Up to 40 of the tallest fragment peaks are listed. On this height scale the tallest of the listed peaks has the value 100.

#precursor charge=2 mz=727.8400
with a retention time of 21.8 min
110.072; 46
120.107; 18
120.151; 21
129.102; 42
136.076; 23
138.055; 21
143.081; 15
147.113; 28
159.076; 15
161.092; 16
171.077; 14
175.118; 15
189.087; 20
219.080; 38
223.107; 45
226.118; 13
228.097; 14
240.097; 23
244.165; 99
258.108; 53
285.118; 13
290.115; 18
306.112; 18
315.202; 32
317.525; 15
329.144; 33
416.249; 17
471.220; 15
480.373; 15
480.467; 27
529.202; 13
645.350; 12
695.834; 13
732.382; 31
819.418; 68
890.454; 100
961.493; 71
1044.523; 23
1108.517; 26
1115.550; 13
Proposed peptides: {"TSSAM(ox)AASSASATAPK": 0.99}
PTMs: oxidation on M5 | Matched intensity: 68% | Protein: Uncharacterized protein CG7065 (CG7065, Q7YZA2) | Protein positions: 924-939 | Taxon: Drosophila melanogaster | Neutral mass: 1453.665 Da
Ion assignments:
y1-H2O	129.102
internal-AA	143.081
y1	147.113
internal-SA	159.076
a2	161.092
b2-H2O	171.077
b2	189.087
internal-AM(ox)	219.080
y2	244.165
b3-H2O	258.108
internal-AM(ox)A	290.115
internal-SAM(ox)	306.112
y3	315.202
b4-H2O	329.144
y4	416.249
y7	645.350
y8	732.382
y9	819.418
y10	890.454
y11	961.493
y12-CH4SO	1044.523
y12	1108.517

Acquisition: Origin (species): Drosophila melanogaster. Cleaved with trypsin. Instrument: Q Exactive, HCD.